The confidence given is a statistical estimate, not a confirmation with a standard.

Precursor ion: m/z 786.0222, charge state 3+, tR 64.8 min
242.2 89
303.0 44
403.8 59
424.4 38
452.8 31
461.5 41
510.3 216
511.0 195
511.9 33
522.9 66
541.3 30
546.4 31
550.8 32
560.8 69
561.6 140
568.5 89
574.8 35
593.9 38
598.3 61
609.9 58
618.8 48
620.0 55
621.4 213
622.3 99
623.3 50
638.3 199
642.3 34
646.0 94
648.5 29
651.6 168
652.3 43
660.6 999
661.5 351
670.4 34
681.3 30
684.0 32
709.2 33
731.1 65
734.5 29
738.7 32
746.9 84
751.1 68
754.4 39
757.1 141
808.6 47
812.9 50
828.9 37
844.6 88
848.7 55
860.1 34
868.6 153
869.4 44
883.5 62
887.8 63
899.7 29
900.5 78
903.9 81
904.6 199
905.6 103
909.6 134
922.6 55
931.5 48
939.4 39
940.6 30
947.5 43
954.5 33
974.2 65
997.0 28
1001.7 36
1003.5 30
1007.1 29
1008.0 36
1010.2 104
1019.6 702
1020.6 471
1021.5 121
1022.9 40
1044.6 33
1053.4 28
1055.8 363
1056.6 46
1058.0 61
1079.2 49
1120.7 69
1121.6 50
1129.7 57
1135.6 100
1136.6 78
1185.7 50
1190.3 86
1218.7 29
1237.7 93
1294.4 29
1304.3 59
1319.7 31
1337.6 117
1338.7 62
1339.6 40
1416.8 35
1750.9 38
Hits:
- (+27.99)-GRPGPQPWC(+57.02)ATTPNFDQDQR (moderate, 80%)
- something else (very weak, 20%)
Neutral mass: 2355.045 Da
Peak labels: 242.2: b2; 510.3: y8++; 546.4: y4; 560.8: y9++; 568.5: b10++; 618.8: b11++; 621.4: b6; 622.3: b6 iso1; 660.6: b12-H2O++; 808.6: y6; 868.6: y14++; 904.6: b8; 905.6: b8 iso1; 922.6: y7; 1019.6: y8; 1020.6: y8 iso1; 1058.0: y18++; 1120.7: y9; 1121.6: y9 iso1; 1135.6: b10; 1136.6: b10 iso1; 1319.7: b12-H2O; 1337.6: b12; 1338.7: b12 iso1

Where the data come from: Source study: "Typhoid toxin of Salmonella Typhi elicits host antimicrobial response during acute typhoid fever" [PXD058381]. The sample is from Homo sapiens. The peptides result from digestion with trypsin. Spectra from LTQ Orbitrap Elite, fragmentation method CID. Fragment m/z values are accurate only to about 0.5.